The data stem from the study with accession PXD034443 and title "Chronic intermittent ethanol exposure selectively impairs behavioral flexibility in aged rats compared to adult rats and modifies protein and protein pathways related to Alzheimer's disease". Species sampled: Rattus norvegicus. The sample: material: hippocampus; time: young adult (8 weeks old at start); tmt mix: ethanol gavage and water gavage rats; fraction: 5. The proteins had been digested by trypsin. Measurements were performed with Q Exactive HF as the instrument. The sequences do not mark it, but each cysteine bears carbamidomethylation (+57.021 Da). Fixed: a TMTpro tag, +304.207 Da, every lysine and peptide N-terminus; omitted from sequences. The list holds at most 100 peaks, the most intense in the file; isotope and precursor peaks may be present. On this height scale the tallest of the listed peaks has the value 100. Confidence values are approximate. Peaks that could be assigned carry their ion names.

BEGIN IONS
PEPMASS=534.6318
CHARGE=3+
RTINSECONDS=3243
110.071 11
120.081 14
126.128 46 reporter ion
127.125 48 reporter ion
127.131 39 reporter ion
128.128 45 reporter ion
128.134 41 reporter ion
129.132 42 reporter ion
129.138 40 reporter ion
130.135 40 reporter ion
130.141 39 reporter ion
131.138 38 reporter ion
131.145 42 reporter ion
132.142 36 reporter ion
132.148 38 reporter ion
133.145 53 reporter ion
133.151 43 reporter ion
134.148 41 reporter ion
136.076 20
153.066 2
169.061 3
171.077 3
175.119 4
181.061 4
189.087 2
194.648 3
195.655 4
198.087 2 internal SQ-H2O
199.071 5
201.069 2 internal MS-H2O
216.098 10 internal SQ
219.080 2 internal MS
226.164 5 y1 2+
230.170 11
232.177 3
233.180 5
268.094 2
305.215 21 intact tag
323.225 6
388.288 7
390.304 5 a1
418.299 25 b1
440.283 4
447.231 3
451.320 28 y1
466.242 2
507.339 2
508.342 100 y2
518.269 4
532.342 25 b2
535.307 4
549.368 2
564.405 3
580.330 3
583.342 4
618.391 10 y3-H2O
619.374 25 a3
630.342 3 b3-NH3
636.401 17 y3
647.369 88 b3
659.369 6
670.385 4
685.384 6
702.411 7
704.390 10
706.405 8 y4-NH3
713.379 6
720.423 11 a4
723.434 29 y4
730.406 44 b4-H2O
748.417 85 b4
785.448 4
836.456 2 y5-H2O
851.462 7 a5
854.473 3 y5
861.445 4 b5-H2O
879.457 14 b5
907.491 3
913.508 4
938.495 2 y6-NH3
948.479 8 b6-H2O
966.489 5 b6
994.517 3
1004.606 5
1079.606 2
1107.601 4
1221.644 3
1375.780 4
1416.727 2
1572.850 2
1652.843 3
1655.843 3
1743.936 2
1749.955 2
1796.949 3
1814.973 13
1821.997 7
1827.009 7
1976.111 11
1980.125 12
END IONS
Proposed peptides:
1) LNDTMSQGK (confident, 99%)
Formula: C55[13C]14H118N14[15N]4O22S
Matched intensity: 82%
Bonds covered: 8 of 8